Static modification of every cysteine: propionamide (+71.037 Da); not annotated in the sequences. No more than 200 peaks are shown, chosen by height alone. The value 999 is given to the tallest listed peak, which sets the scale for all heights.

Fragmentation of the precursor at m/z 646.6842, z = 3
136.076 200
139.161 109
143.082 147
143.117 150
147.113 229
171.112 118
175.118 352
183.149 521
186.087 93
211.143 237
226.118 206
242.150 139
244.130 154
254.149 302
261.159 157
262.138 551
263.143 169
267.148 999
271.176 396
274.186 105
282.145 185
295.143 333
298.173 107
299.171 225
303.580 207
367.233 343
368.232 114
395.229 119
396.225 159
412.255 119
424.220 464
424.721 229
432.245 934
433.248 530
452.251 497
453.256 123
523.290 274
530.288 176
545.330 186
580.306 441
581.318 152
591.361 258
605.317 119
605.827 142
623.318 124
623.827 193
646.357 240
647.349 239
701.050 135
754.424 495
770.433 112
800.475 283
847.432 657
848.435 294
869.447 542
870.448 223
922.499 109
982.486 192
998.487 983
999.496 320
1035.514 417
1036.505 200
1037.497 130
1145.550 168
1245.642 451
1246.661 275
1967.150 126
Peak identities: y1 +K (147.113); y2 +N (261.159); y7 (847.432); y7++ (424.220); y9 +ST (1035.514); y11 +PI (1245.642); y11++ (623.318); b3 +[-17.0265]-QAV (282.145); b4 +L (395.229); b5 +G (452.251); b6 +A (523.290); b7 +G (580.306); y2-NH3 (244.130); a3 (254.149); a4 (367.233); internal GAG (186.087); internal LGA (242.150); internal LGAG (299.171); y7++ M+1 (424.721); b5 M+1 (453.256); y7 M+1 (848.435)
Interpretation: [-17.0265]-QAVLGAGLPISTPCTTINK
Confidence in the match: 99%
Modified residues: cyclisation to pyroglutamate on the N-terminus | Chemical formula: C85H144N22O27S | Monoisotopic mass: 1937.0292 Da | Explained intensity: 32% | Bonds covered: 10 of 18 | Protein: Acetyl-CoA acetyltransferase, mitochondrial (ACAT1, Q29RZ0) | Residues: 101-119 | Protein's organism: Bos taurus | Residues whose order the peaks leave open: Q1-V3, P9-I10, S11-T12, P13-I17
Probably mixed in: FFEDYGLFVR (2+), giving y1 (175.118); y2 (274.186); b2 (295.143); y5 (591.361); y6 (754.424); y7 (869.447); y8 (998.487)

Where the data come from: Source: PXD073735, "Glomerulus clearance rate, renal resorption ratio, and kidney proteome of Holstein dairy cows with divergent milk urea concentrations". The biological material was derived from Bos taurus. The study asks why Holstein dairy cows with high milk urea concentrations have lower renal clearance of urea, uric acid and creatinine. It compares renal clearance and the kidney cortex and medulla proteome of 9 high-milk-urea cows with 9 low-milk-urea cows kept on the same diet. The enzyme used for digestion was trypsin. Instrument for these spectra: Q Exactive HF.